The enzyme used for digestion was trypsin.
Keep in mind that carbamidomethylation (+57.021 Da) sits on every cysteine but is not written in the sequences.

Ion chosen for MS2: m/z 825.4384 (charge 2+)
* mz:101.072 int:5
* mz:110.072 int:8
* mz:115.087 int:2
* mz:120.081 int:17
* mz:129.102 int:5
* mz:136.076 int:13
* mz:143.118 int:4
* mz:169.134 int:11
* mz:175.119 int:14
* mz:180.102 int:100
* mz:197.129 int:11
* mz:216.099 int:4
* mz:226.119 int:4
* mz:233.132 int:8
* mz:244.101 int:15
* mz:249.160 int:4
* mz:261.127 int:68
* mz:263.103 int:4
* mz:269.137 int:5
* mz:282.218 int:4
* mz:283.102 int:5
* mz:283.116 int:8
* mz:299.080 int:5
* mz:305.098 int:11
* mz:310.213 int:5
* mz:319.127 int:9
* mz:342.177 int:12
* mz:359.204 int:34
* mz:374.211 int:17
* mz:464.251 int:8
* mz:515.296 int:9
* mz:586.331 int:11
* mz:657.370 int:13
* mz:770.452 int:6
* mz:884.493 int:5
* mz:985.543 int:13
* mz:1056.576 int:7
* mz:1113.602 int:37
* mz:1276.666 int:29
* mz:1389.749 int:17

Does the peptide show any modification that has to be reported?
Yes. The peptide carries the following: oxidation on M2.

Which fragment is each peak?
m/z 175.119: y1 +R
m/z 359.204: y3 +PS
m/z 515.296: y5 +GV
m/z 586.331: y6 +A
m/z 657.370: y7 +A
m/z 770.452: y8 +L
m/z 884.493: y9 +N
m/z 985.543: y10 +T
m/z 1056.576: y11 +A
m/z 1113.602: y12 +G
m/z 1276.666: y13 +Y
m/z 1389.749: y14 +I
m/z 261.127: b2 +LM[Oxidation]
m/z 374.211: b3 +I
m/z 342.177: y3-NH3
m/z 197.129: b2-CH4SO
m/z 310.213: b3-CH4SO
m/z 233.132: a2
m/z 216.099: int TN
m/z 136.076: imm(Y)

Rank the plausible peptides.
LM[Oxidation]IYGATNLAAGVPSR
Match probability: 0.99
Could also be: -

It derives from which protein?
RCG64255 (rCG_64255, A6KF54), residues 68 to 83 (other genes whose proteins hold it: 1).